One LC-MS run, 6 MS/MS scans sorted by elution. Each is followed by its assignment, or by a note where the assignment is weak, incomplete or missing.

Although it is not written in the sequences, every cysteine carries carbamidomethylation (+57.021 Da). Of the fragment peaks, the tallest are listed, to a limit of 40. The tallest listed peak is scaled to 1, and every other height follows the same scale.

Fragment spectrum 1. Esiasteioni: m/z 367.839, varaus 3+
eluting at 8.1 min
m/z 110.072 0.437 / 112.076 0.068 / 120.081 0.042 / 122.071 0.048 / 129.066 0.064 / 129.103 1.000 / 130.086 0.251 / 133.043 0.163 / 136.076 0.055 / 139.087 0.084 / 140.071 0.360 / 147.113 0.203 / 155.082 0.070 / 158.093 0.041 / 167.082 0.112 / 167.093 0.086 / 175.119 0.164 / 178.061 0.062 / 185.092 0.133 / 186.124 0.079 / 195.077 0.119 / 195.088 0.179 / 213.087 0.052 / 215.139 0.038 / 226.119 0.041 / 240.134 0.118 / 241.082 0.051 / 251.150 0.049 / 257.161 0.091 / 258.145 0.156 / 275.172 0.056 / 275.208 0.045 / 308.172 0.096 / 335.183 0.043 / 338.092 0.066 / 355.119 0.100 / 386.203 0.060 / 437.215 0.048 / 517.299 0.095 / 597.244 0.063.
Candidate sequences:
* ETCGHLEQK, 0.90
Intensity explained: 55%; Cleavages seen: 3 of 8; Measured neutral mass: 1100.495 Da
Annotation:
immonium H: 110.072
y1-H2O: 129.103
y1-NH3: 130.086
immonium C(cam): 133.043
y1: 147.113
b2-H2O: 213.087
y2-H2O: 257.161
y2-NH3: 258.145
y2: 275.172
GHL internal: 308.172
CGH internal: 355.119
y3-H2O: 386.203
GHLE internal: 437.215
y4: 517.299

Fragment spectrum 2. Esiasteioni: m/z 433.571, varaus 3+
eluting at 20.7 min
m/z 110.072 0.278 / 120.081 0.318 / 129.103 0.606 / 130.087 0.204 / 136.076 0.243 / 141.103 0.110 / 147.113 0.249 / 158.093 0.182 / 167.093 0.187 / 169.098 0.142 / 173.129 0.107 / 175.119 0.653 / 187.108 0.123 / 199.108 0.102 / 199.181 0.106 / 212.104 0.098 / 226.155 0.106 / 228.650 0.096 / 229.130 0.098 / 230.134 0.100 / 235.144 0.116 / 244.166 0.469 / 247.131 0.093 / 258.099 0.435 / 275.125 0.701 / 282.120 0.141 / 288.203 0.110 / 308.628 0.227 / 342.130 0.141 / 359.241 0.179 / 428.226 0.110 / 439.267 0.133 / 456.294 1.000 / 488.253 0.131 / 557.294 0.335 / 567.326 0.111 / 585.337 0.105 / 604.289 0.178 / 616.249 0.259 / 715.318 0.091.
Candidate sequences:
* LKDGLSQPSEPK, 0.90
Intensity explained: 24%; Cleavages seen: 4 of 11; Measured neutral mass: 1297.691 Da
Annotation:
y1-H2O: 129.103
y1-NH3: 130.087
y1: 147.113
y3^2+: 187.108
b4-NH3^2+: 199.108
y2-H2O: 226.155
y2: 244.166
y5: 557.294
Apparently also in the isolation window: HHPEDVEPALR, 3+, precursor 433.89. Ions: y1 175.119, b2 275.125, y2 288.203, y3 359.241, y4 456.294, y5 585.337, b5 616.249, b6 715.318

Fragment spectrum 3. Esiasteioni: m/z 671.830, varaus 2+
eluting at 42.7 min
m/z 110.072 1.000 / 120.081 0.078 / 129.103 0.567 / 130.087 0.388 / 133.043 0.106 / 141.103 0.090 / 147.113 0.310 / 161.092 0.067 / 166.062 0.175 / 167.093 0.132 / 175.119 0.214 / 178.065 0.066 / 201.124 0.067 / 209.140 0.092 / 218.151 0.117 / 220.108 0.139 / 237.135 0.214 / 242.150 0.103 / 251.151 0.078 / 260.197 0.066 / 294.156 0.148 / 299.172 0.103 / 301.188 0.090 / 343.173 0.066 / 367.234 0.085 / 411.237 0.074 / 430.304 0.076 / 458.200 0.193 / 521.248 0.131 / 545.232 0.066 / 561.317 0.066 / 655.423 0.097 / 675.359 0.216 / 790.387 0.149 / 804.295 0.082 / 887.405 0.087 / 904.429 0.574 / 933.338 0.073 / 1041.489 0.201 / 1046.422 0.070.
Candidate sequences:
* TSLHNDNSWIR, 0.99
Intensity explained: 42%; Cleavages seen: 6 of 10; Measured neutral mass: 1341.645 Da
Annotation:
immonium H: 110.072
a2: 161.092
y1: 175.119
SL internal: 201.124
LH internal: 251.151
y8^2+: 521.248
y4: 561.317
y5: 675.359
y6: 790.387
y7-NH3: 887.405
y7: 904.429
y8: 1041.489

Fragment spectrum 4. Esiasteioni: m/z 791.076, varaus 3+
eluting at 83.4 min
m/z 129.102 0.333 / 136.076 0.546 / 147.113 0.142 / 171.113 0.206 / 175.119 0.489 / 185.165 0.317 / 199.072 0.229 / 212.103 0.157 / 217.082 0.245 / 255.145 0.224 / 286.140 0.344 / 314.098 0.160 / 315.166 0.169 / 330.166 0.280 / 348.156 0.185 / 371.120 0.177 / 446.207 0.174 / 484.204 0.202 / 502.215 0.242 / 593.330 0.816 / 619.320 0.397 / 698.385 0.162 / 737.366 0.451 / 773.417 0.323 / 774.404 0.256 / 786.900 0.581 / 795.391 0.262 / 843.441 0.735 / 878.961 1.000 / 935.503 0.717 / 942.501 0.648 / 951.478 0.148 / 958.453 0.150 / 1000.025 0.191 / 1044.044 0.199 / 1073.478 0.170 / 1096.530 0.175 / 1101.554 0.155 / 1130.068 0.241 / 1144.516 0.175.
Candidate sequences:
* LGDSELALVCSQRPASLSQSPR, 0.99
Intensity explained: 55%; Cleavages seen: 11 of 21; Measured neutral mass: 2370.206 Da
Annotation:
b2: 171.113
y1: 175.119
SE-H2O internal: 199.072
SE internal: 217.082
y2-NH3: 255.145
b3: 286.140
SEL internal: 330.166
b5-H2O: 484.204
b5: 502.215
y13^2+: 737.366
y7: 774.404
y14^2+: 786.900
y15^2+: 843.441
y16^2+: 878.961
y17^2+: 935.503
y9: 942.501
y18^2+: 1000.025

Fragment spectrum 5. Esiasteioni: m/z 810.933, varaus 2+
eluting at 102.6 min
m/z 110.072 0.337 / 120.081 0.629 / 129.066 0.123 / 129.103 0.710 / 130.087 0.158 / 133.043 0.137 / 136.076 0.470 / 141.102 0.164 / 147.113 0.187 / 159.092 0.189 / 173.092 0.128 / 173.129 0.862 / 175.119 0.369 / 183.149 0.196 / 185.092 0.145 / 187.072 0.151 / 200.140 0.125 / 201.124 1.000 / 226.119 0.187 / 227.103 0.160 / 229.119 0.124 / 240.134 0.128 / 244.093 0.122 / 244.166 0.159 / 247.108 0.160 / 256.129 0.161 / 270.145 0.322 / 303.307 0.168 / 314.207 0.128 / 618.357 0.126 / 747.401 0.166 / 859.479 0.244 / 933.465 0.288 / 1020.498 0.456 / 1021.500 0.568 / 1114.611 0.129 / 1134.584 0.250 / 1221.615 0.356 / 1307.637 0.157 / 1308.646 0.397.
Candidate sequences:
* SILSSLSGEELQTTR, 0.90
Intensity explained: 37%; Cleavages seen: 7 of 14; Measured neutral mass: 1619.851 Da
Annotation:
a2: 173.129
y1: 175.119
b2: 201.124
b3: 314.207
y5: 618.357
y6: 747.401
y8: 933.465
y9: 1020.498
y9 isotope: 1021.500
y12: 1307.637

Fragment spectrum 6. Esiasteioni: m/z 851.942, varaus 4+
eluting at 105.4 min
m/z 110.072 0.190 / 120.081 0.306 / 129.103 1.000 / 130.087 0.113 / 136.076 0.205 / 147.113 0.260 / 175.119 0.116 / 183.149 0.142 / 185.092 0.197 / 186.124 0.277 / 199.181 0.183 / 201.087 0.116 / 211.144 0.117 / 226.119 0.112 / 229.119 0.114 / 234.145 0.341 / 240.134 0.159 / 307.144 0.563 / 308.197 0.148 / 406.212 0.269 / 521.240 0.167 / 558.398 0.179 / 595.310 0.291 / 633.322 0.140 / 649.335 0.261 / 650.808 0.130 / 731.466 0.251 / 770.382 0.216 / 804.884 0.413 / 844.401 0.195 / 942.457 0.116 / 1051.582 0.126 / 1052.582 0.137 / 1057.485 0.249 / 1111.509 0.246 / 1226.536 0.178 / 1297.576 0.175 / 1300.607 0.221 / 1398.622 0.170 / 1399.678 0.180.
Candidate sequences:
* GKAEAADLRPGDIIVAINGQSAENMLHAEAQSK, 0.60
* none of these, 0.40
Measured neutral mass: 3403.739 Da
Annotation:
immonium H: 110.072
b3-H2O^2+: 120.081
y1-H2O: 129.103
y1-NH3: 130.087
y1: 147.113
b4-NH3^2+: 185.092
b2: 186.124
y2: 234.145
b3-NH3: 240.134
y6: 633.322
y7: 770.382
y13-NH3: 1398.622

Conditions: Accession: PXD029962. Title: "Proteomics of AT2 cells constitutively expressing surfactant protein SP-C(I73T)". The specimen is from Mus musculus. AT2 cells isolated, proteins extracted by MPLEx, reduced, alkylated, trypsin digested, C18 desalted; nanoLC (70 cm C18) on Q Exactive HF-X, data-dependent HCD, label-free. Conditions of this sample: strain: C57BL/6J; material: isolated lung alveolar type 2 cells; genotype: Sftpc I73T knock-in with Emc3 deletion in AT2 cells (I73T/CreERT;Emc3 flox/flox). Digestion was done with trypsin. Fragmentation | HCD.